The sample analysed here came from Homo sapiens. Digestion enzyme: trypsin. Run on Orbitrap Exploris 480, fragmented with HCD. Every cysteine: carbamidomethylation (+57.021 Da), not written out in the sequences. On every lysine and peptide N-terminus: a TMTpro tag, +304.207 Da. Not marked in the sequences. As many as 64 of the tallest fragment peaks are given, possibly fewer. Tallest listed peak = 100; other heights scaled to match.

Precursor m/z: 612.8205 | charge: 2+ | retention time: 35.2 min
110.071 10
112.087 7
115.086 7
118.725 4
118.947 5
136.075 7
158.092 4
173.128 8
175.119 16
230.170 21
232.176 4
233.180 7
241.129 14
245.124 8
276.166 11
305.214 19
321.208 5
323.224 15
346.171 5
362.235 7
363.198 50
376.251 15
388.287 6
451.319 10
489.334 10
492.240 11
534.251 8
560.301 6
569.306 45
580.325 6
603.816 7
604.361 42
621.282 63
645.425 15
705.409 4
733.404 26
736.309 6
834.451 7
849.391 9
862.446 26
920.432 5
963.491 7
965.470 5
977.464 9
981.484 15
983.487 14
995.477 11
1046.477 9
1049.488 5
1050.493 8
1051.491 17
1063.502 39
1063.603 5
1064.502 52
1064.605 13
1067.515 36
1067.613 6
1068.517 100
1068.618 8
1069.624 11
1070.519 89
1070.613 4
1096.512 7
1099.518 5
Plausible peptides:
1. ALDEETRS (confidence 99%)
Mods: only the fixed ones
Elemental formula: C44[13C]7H86N12[15N]2O20
Monoisotopic mass: 1223.6318 Da
Precursor mass error: -4.4 ppm
Bond coverage: 7 of 7
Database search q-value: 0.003
Source protein: Myosin-11 (MYH11, P35749)
Residues: 1182-1189
Neutral mass: 1223.626 Da
Peptide ends: one end was not made by the enzyme
Annotated peaks:
363.198	y(3)
492.240	y(4)
621.282	y(5)
736.309	y(6)
849.391	y(7)
376.251	b(1)
489.334	b(2)
604.361	b(3)
733.404	b(4)
862.446	b(5)
963.491	b(6)
560.301	b(7)(2+)
245.124	y(2)-NH3
346.171	y(3)-NH3
705.409	a(4)
834.451	a(5)
603.816	precursor-H2O(2+)
112.087	Imm-R-NH3
305.214	cleaved tag